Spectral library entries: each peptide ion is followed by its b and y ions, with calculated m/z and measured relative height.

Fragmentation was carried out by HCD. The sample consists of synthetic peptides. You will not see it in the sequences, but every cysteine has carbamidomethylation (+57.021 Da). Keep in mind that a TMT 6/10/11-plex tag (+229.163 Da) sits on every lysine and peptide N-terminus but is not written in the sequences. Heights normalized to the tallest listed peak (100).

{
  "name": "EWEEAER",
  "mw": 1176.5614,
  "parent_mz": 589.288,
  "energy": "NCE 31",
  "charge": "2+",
  "peaks": [[175.119,100,"y1"],[359.213,36,"b1"],[375.199,52,"y3"],[504.241,36,"y4"],[545.292,13,"b2"],[633.284,6,"y5"],[674.335,54,"b3"],[803.377,81,"b4"],[819.363,45,"y6"],[874.414,58,"b5"],[1003.457,86,"b6"]]
}

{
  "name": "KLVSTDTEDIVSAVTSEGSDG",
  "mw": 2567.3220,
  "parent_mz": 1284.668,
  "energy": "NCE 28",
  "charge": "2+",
  "peaks": [[335.120,6,"y4"],[464.162,12,"y5"],[551.194,12,"y6"],[652.242,26,"y7"],[700.512,7,"b2"],[751.310,19,"y8"],[780.948,42,"b10++"],[799.581,15,"b3"],[822.348,10,"y9"],[830.482,65,"b11++"],[873.998,32,"b12++"],[959.051,100,"b14++"],[1008.448,9,"y11"],[1009.575,50,"b15++"],[1053.091,8,"b16++"],[1102.687,23,"b6"],[1117.612,22,"b17++"],[1146.123,16,"b18++"],[1189.639,14,"b19++"],[1247.152,41,"b20++"],[1447.804,13,"b9"],[1560.889,17,"b10"],[1659.957,15,"b11"]]
}

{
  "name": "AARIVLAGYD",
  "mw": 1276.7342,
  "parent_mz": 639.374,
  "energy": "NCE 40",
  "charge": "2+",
  "peaks": [[134.045,9,"y1"],[297.108,44,"y2"],[301.207,67,"b1"],[354.130,7,"y3"],[370.753,32,"b5++"],[372.244,6,"b2"],[425.167,5,"y4"],[427.295,34,"b6++"],[462.813,36,"b7++"],[491.324,100,"b8++"],[572.856,36,"b9++"],[740.498,10,"b5"],[853.582,12,"b6"],[924.619,11,"b7"],[977.541,8,"y9"],[981.641,34,"b8"]]
}

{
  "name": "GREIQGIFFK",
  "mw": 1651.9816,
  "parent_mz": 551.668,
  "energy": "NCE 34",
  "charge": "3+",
  "peaks": [[222.150,5,"b2++"],[262.176,2,"y2++"],[286.671,22,"b3++"],[335.710,15,"y3++"],[343.213,12,"b4++"],[376.276,62,"y1"],[407.243,24,"b5++"],[435.753,46,"b6++"],[492.295,62,"b7++"],[523.344,96,"y2"],[565.830,53,"b8++"],[639.364,13,"b9++"],[670.413,100,"y3"],[685.419,3,"b4"],[783.497,9,"y4"],[813.478,3,"b5"],[840.518,20,"y5"],[870.500,6,"b6"],[968.577,3,"y6"],[983.584,8,"b7"],[1081.661,3,"y7"],[1130.652,4,"b8"],[1277.720,2,"b9"]]
}

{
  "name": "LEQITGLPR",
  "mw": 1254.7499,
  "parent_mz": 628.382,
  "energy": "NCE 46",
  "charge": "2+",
  "peaks": [[175.119,42,"y1"],[272.172,40,"y2"],[343.254,36,"b1"],[385.256,7,"y3"],[442.277,12,"y4"],[472.297,64,"b2"],[543.325,9,"y5"],[600.355,100,"b3"],[656.409,7,"y6"],[713.440,25,"b4"],[784.468,12,"y7"],[814.487,18,"b5"],[871.509,20,"b6"],[913.510,10,"y8"]]
}

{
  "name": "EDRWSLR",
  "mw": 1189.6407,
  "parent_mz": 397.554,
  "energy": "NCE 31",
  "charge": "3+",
  "peaks": [[175.119,54,"y1"],[188.121,2,"y3++"],[281.161,2,"y4++"],[288.203,12,"y2"],[315.674,32,"b3++"],[359.213,100,"b1"],[375.235,50,"y3"],[408.714,5,"b4++"],[416.725,52,"y6++"],[452.230,33,"b5++"],[474.240,38,"b2"],[508.772,16,"b6++"],[561.314,33,"y4"],[630.341,2,"b3"],[816.420,2,"b4"],[903.452,1,"b5"]]
}

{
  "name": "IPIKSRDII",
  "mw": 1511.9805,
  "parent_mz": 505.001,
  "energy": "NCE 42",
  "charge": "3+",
  "peaks": [[132.102,8,"y1"],[245.186,2,"y2"],[343.254,76,"b1"],[440.307,2,"b2"],[455.828,32,"b4++"],[480.806,4,"y6++"],[499.344,10,"b5++"],[516.314,2,"y4"],[537.348,3,"y7++"],[553.391,3,"b3"],[585.874,100,"y8++"],[603.346,4,"y5"],[960.604,2,"y6"],[1170.741,10,"y8"]]
}

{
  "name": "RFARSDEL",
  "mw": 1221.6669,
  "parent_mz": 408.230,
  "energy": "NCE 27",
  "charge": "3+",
  "peaks": [[132.102,100,"y1"],[193.639,45,"b1++"],[380.743,9,"b4++"],[424.259,9,"b5++"],[481.772,45,"b6++"],[546.293,18,"b7++"],[690.342,9,"y6"],[837.410,9,"y7"]]
}

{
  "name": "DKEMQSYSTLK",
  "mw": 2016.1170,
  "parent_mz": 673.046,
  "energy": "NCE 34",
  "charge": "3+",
  "peaks": [[345.197,34,"b1"],[351.731,9,"b2++"],[376.276,78,"y1"],[416.252,63,"b3++"],[481.773,50,"b4++"],[489.360,47,"y2"],[545.802,97,"b5++"],[589.318,100,"b6++"],[590.407,45,"y3"],[670.850,50,"b7++"],[677.440,88,"y4"],[702.455,2,"b2"],[714.366,36,"b8++"],[764.890,17,"b9++"],[821.432,10,"b10++"],[831.498,6,"b3"],[836.971,19,"y10++"],[840.503,25,"y5"],[927.535,27,"y6"],[962.538,6,"b4"],[1055.593,7,"y7"],[1090.597,4,"b5"],[1177.629,3,"b6"],[1186.634,6,"y8"],[1315.677,2,"y9"],[1340.692,1,"b7"]]
}

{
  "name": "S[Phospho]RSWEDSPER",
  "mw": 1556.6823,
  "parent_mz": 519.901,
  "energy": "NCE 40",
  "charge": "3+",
  "peaks": [[175.119,87,"y1"],[201.111,5,"y3++"],[244.627,2,"y4++"],[277.138,3,"b2++"],[304.162,5,"y2"],[320.654,1,"b3++"],[397.169,2,"b1"],[401.214,25,"y3"],[488.246,100,"y4"],[535.729,6,"b6++"],[579.245,5,"b7++"],[581.268,2,"y9++"],[603.273,30,"y5"],[627.771,2,"b8++"],[732.316,17,"y6"],[918.395,7,"y7"],[1005.427,6,"y8"]]
}

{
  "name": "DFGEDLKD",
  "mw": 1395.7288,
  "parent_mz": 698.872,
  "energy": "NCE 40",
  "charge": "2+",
  "peaks": [[345.197,100,"b1"],[491.303,32,"y2"],[492.266,10,"b2"],[549.287,17,"b3"],[604.387,54,"y3"],[632.353,11,"b7++"],[678.330,20,"b4"],[719.414,19,"y4"],[793.357,97,"b5"],[905.478,12,"y6"],[1052.546,18,"y7"]]
}

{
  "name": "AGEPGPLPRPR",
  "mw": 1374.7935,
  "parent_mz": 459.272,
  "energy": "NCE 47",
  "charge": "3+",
  "peaks": [[175.119,25,"y1"],[263.166,9,"y4++"],[272.172,40,"y2"],[301.207,26,"b1"],[319.708,1,"y5++"],[358.229,49,"b2"],[368.235,11,"y6++"],[396.746,7,"y7++"],[445.272,16,"y8++"],[487.271,100,"b3"],[525.326,16,"y4"],[538.304,2,"y10++"],[584.324,13,"b4"],[601.348,2,"b10++"],[638.410,2,"y5"],[641.346,41,"b5"],[735.462,2,"y6"],[792.484,4,"y7"],[889.537,3,"y8"]]
}

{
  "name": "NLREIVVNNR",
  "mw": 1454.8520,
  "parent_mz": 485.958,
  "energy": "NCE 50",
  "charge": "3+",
  "peaks": [[175.119,57,"y1"],[289.162,10,"y2"],[307.203,28,"b3++"],[344.213,100,"b1"],[371.724,43,"b4++"],[403.205,16,"y3"],[428.266,15,"b5++"],[457.297,40,"b2"],[477.800,7,"b6++"],[502.273,29,"y4"],[601.342,23,"y5"],[613.398,2,"b3"],[714.426,12,"y6"],[742.441,5,"b4"],[843.468,9,"y7"],[855.525,5,"b5"],[954.593,1,"b6"]]
}

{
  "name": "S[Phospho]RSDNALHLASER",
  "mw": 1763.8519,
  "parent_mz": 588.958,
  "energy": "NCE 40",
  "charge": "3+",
  "peaks": [[175.119,100,"y1"],[277.138,2,"b2++"],[356.690,44,"y6++"],[378.168,5,"b4++"],[391.194,17,"y3"],[397.169,2,"b1"],[413.233,3,"y7++"],[435.189,13,"b5++"],[462.231,71,"y4"],[470.708,15,"b6++"],[505.773,5,"y9++"],[527.250,7,"b7++"],[575.315,96,"y5"],[595.779,4,"b8++"],[712.374,58,"y6"],[825.458,19,"y7"],[896.495,7,"y8"],[1010.538,18,"y9"]]
}